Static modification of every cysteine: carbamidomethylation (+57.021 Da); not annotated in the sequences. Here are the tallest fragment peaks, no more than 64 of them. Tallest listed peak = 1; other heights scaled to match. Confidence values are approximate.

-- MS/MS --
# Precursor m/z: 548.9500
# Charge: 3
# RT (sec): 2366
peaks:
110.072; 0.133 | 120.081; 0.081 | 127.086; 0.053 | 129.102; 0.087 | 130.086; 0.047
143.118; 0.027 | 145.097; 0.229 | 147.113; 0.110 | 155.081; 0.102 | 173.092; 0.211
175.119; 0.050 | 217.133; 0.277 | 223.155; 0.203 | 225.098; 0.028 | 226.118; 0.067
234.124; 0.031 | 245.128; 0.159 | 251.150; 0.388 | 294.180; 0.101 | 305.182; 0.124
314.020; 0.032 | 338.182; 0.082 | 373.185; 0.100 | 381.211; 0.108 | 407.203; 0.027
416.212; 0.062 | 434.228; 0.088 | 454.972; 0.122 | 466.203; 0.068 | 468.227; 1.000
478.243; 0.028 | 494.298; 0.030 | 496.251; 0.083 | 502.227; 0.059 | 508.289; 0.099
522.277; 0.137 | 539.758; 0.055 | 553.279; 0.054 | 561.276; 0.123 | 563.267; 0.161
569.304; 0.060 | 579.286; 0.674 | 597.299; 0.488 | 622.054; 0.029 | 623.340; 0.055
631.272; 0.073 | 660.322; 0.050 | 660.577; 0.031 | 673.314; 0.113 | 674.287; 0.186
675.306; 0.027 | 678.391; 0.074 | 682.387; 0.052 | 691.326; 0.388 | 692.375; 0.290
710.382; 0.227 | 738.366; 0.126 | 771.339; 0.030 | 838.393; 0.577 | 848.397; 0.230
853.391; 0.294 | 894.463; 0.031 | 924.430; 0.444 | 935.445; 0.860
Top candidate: LHSSATIPFQEEGTK
Confidence: strong
Mods: none | Calculated monoisotopic mass: 1643.8155 Da | Precursor error: +7.7 ppm | Intensity explained: 74% | Taxon: Homo sapiens | Residues the ladder does not order: L1-H2, S4-A5, G13-T14
Peak labels:
- imm. H, 110.072
- imm. F, 120.081
- y1-H2O+, 129.102
- y1-NH3+, 130.086
- internal-AT-CO, 145.097
- y1+, 147.113
- internal-AT-H2O, 155.081
- internal-AT, 173.092
- internal-PF-CO, 217.133
- a2+, 223.155
- internal-HS, 225.098
- internal-PF, 245.128
- b2+, 251.150
- y3+, 305.182
- b3+, 338.182
- internal-PFQ, 373.185
- b4-H2O+, 407.203
- y4-H2O+, 416.212
- y4+, 434.228
- y8++, 468.227
- b5-H2O+, 478.243
- b5+, 496.251
- internal-PFQE, 502.227
- y5+, 563.267
- a6+, 569.304
- b6-H2O+, 579.286
- b6+, 597.299
- internal-PFQEE, 631.272
- y6-H2O+, 673.314
- a7+, 682.387
- y6+, 691.326
- b7-H2O+, 692.375
- b7+, 710.382
- y7+, 838.393
- y8+, 935.445

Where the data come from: The origin of the sample is Homo sapiens. Fragmentation mode: HCD.